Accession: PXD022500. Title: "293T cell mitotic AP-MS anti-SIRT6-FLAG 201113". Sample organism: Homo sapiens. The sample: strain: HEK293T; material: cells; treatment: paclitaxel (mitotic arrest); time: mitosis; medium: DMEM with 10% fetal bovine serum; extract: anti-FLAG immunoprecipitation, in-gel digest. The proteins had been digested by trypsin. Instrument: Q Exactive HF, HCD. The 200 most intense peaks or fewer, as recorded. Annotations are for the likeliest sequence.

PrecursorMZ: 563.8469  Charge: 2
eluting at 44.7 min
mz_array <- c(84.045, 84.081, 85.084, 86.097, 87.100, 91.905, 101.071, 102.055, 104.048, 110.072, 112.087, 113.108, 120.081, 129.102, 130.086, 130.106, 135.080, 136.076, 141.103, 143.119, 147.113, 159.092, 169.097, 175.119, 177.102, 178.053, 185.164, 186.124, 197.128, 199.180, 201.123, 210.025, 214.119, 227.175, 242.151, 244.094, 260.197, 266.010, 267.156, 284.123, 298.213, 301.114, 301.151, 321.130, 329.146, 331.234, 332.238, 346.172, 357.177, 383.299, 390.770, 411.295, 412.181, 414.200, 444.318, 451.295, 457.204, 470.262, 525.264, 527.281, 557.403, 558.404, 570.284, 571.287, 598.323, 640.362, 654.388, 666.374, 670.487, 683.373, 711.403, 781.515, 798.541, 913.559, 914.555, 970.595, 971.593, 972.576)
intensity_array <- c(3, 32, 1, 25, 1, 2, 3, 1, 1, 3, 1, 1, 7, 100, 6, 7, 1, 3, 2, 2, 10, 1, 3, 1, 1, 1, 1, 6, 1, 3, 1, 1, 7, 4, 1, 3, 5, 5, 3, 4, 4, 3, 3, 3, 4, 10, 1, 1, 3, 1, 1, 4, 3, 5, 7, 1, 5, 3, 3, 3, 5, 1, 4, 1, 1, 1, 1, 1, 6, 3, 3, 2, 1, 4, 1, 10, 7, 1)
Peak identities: 147.113 [y1 +K], 260.197 [y2 +I], 331.234 [y3 +A], 444.318 [y4 +L], 557.403 [y5 +L], 670.487 [y6 +I], 798.541 [y7 +Q], 970.595 [y9 +GD], 214.119 [b2 +[+57.0215]-VG], 329.146 [b3 +D], 457.204 [b4 +Q], 570.284 [b5 +I], 683.373 [b6 +L], 130.086 [y1-NH3], 781.515 [y7-NH3], 129.102 [a1], 186.124 [a2], 301.151 [a3], 199.180 [internal-IL-CO], 227.175 [internal-IL], 242.151 [internal-QI], 244.094 [internal-DQ], 298.213 [internal-LLA], 301.114 [internal-GDQ], 357.177 [internal-DQI], 411.295 [internal-ILLA], 414.200 [internal-GDQI], 470.262 [internal-DQIL], 84.045 [Imm-Q-NH3], 84.081 [Imm-K-NH3], 86.097 [Imm-L/I], 101.071 [Imm-Q], 85.084 [Imm-K-NH3 M+1], 87.100 [Imm-L/I M+1], 130.106 [a1 M+1], 332.238 [y3 M+1], 558.404 [y5 M+1], 571.287 [b5 M+1], 971.593 [y9 M+1]
Proposed sequence: [+57.0215]-VGDQILLAIK (probable, 90%)
Modifications: carbamidomethylation on the N-terminus | Elemental formula: C51H91N13O15 | Calculated monoisotopic mass: 1125.6758 Da | Mass error: +3.1 ppm | Share of listed intensity explained: 79% | Protein match: Large ribosomal subunit protein uL14m (MRPL14, Q6P1L8) | Measured neutral mass: 1125.679 Da | Order not fixed by the main ion series: none